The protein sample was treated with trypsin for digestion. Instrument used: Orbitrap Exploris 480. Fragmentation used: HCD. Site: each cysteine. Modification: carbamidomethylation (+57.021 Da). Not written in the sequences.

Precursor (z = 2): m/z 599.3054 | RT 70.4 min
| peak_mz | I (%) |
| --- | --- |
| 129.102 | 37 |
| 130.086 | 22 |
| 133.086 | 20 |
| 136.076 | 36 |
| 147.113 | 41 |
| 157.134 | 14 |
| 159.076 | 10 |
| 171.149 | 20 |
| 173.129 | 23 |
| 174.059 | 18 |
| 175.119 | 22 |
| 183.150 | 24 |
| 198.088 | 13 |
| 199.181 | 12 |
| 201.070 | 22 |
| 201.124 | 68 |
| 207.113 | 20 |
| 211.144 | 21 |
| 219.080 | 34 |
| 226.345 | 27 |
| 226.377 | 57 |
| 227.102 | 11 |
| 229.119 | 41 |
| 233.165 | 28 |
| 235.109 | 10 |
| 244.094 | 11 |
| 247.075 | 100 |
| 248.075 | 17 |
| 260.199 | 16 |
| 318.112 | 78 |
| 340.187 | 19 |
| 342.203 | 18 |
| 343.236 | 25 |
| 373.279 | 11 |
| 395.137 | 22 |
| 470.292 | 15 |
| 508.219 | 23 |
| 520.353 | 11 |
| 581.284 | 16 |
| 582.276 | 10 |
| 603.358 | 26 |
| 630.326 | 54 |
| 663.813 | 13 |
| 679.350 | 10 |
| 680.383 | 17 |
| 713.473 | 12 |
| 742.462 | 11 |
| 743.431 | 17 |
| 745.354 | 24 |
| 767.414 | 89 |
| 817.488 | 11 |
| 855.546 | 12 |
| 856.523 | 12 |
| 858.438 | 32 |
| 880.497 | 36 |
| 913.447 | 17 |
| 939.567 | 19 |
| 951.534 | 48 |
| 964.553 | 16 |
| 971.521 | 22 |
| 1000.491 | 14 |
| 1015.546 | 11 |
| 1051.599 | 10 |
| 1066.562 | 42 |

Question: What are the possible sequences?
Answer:
1. MDALSCFLIK	99%

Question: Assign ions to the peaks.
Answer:
129.102 y1-H2O
130.086 y1-NH3
147.113 y1
219.080 a2
247.075 b2
260.199 y2
318.112 b3
373.279 y3
395.137 internal SCF
508.219 internal LSCF
520.353 y4
680.383 y5
767.414 y6
880.497 y7
951.534 y8
1066.562 y9

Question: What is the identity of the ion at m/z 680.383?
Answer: m/z 680.383 is y5: the last 5 residues (CFLIK), charge 1+.